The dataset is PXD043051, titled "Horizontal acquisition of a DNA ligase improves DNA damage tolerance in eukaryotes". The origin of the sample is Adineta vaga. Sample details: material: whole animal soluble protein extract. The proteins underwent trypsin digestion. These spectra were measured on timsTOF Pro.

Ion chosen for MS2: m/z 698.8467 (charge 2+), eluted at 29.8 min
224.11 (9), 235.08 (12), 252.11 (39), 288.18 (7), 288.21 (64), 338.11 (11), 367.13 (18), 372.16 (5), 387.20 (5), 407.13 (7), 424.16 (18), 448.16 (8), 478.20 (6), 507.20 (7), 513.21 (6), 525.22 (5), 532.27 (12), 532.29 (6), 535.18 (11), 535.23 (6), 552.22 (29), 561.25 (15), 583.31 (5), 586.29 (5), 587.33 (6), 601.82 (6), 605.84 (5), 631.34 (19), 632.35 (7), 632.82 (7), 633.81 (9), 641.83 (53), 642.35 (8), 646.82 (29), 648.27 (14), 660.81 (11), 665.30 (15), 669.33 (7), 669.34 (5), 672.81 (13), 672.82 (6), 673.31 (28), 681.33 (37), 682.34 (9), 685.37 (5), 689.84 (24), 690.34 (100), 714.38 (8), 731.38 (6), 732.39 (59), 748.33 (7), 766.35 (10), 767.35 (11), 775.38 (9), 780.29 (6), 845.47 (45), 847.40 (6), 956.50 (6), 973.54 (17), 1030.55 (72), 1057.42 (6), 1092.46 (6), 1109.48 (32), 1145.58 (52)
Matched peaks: prec-NH3(2+) = 690.34, y9 = 1030.55, y2 = 288.21, y6 = 732.39, y11(2+) = 641.83, y10 = 1145.58, y7 = 845.47, b2 = 252.11, b10 = 1109.48, b5 = 552.22, prec-H2O(2+) = 689.84, y5 = 631.34, b4 = 424.16, b3 = 367.13, y8 = 973.54, b6 = 665.30, b6-NH3 = 648.27, b2-NH3 = 235.08, y4 = 532.27, b5-NH3 = 535.18, b7 = 766.35, a2 = 224.11, y6-H2O = 714.38, b4-NH3 = 407.13, y11-H2O(2+) = 632.82, b7-H2O = 748.33, y8-NH3 = 956.50, b10-NH3 = 1092.46, b8-H2O = 847.40
Candidate sequences:
1) NHDGQITVEDLR [secure, 99%]
Modifications: none | Calculated monoisotopic mass: 1395.6743 Da | Intensity explained: 70% | Bond coverage: 9 of 11 | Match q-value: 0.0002 | Order taken from the database: E9-D10, L11-R12